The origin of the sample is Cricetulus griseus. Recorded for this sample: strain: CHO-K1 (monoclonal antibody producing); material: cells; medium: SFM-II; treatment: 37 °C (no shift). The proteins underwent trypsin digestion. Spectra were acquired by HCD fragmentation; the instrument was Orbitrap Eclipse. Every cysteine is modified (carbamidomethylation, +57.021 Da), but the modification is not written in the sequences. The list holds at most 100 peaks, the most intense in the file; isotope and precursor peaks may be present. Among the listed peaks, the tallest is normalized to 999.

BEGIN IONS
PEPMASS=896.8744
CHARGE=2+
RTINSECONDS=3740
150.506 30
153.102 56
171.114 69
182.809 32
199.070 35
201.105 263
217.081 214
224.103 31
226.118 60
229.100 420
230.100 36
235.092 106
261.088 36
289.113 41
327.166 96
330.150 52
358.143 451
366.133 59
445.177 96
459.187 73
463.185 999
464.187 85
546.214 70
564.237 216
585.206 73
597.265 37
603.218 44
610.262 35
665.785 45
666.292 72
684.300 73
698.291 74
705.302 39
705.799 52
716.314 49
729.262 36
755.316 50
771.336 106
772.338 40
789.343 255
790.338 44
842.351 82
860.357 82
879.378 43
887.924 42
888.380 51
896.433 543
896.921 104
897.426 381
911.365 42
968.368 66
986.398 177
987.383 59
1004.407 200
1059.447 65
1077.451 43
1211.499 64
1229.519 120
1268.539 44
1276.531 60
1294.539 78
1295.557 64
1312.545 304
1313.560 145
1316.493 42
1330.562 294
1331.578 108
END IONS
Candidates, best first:
1. GLSGSGPCGSGSPQTPMES, probability 0.90
Chemical formula: C70H113N21O30S2
Theoretical neutral mass: 1791.7404 Da
Explained intensity: 67%
Bonds covered: 8 of 18
Peaks accounted for: 153.10 = b2-H2O, 171.11 = b2, 201.11 = int PM-CO, 217.08 = y2-H2O, 226.12 = int PQ, 229.10 = int PM, 235.09 = y2, 261.09 = int ME, 289.11 = int SGSG, 327.17 = int PQT, 330.15 = int TPM, 358.14 = int PME, 366.13 = y3, 445.18 = y4-H2O, 459.19 = int TPME, 463.19 = y4, 464.19 = y4 isotope, 564.24 = y5, 684.30 = int PQTPME, 698.29 = b8-H2O, 755.32 = b9-H2O, 771.34 = y7-H2O, 772.34 = y7-H2O isotope, 789.34 = y7, 842.35 = b10-H2O, 860.36 = b10, 986.40 = b12-H2O, 1004.41 = b12, 1059.45 = y11-H2O, 1077.45 = y11, 1211.50 = b14-H2O, 1229.52 = b14, 1312.55 = b15-H2O, 1330.56 = b15